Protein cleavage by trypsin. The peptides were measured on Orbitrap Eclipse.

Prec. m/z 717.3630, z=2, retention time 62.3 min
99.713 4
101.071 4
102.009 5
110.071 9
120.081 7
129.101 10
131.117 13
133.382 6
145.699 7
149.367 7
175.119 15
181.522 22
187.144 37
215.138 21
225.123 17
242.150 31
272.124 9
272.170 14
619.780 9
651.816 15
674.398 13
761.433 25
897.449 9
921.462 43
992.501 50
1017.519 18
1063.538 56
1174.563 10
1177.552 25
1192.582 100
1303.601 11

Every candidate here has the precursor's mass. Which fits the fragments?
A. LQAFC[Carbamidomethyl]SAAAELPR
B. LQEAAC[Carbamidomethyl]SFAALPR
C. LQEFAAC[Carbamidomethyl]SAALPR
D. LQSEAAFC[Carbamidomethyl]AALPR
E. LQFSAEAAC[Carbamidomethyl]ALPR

(B)

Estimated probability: 0.99
Peak annotations: 101.071 Q immonium | 120.081 F immonium | 175.119 y1+ | 225.123 b2-NH3+ | 242.150 b2+ | 272.124 EAA internal | 272.170 y2+ | 651.816 y12-H2O++ | 674.398 y6+ | 761.433 y7+ | 921.462 y8+ | 992.501 y9+ | 1063.538 y10+ | 1174.563 y11-H2O+ | 1192.582 y11+ | 1303.601 y12-NH3+